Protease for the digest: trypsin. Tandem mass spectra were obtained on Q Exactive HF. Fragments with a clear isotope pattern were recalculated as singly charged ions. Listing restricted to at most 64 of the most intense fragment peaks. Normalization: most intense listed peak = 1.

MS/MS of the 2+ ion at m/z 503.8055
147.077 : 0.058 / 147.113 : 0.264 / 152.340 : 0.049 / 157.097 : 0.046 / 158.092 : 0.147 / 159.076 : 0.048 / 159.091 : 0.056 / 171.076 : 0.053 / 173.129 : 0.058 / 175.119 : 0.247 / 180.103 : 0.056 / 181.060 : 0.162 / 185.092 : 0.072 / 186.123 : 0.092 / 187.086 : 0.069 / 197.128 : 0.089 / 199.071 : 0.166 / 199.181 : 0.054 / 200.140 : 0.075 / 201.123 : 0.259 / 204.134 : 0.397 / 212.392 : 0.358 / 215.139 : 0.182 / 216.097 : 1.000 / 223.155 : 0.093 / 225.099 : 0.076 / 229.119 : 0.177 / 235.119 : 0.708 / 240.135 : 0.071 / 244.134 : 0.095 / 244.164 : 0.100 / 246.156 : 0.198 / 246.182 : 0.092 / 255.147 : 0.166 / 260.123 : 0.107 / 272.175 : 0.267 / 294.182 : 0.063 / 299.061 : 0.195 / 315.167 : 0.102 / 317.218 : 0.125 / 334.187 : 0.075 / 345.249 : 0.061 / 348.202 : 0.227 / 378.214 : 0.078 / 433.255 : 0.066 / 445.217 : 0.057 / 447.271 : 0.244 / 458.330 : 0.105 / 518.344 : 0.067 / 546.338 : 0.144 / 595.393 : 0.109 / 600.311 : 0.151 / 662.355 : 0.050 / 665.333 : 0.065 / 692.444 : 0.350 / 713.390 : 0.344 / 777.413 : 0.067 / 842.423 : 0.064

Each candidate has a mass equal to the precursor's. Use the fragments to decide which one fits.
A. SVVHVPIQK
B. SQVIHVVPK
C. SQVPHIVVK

C fits best.

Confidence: 99%
Marked peaks:
mz,ion
147.113,y(1) +K
246.182,y(2) +V
345.249,y(3) +V
458.330,y(4) +I
595.393,y(5) +H
692.444,y(6) +P
216.097,b(2) +SQ
315.167,b(3) +V
662.355,b(6) +PHI
199.071,b(2)-NH3
334.187,internal VPH
348.202,internal PHI
447.271,internal VPHI
546.338,internal PHIVV